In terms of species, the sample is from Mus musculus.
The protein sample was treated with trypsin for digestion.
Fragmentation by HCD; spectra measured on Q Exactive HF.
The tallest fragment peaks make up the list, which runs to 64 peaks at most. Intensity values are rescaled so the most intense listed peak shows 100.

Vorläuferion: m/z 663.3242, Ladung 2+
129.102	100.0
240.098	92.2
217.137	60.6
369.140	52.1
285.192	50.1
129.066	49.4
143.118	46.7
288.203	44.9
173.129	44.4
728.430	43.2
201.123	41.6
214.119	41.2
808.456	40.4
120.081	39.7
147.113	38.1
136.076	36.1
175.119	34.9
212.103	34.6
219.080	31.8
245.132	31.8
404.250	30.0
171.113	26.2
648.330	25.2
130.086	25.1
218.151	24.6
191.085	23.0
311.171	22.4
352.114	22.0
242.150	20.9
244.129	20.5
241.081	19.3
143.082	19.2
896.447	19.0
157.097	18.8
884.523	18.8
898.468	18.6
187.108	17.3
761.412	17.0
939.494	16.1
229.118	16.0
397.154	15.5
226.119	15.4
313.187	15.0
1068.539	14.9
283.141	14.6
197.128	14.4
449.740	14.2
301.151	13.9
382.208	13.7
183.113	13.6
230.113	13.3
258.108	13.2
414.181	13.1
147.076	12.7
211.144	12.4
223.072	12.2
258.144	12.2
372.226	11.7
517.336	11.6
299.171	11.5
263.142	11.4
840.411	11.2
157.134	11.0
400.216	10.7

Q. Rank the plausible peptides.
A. EQEMGSFLSVAK [99%]

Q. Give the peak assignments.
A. 129.102 [y1-18], 240.098 [b2-18], 369.140 [b3-18], 201.123 [y2-17], 808.456 [y8], 120.081 [imm. F], 147.113 [y1], 404.250 [y4], 130.086 [y1-17], 218.151 [y2], 241.081 [b2-17], 939.494 [y9], 1068.539 [y10], 230.113 [a2], 258.108 [b2], 258.144 [internal SVA], 517.336 [y5]

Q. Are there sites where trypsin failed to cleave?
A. Missed cleavages: none.